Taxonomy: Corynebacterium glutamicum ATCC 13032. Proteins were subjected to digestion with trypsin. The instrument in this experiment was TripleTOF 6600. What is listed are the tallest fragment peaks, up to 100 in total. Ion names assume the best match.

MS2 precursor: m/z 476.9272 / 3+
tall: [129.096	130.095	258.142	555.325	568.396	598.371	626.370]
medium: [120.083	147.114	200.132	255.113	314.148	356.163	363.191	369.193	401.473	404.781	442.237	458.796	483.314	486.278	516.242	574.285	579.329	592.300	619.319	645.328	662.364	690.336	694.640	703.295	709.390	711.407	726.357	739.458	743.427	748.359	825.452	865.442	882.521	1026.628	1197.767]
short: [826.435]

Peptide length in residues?
13 residues in total.

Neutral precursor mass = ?
1427.760 Da; that is (m/z − 1.00728) times 3.

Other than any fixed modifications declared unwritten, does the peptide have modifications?
No, nothing to report.

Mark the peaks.
147.11: y1 +K
690.34: y6
579.33: y11++
442.24: b4
555.33: b5 +L
626.37: b6 +A
739.46: b7 +I
258.14: y2-H2O
255.11: b2-NH3
598.37: a6

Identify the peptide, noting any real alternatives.
* DRIGLAIVEDAEK [firm, 99%]

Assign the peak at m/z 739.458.
m/z 739.458 is identified as b7, representing the first 7 residues (DRIGLAI), charge 1+.

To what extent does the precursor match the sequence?
Computed m/z 476.9279, giving -1.6 ppm error.

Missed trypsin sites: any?
1 found, after R2.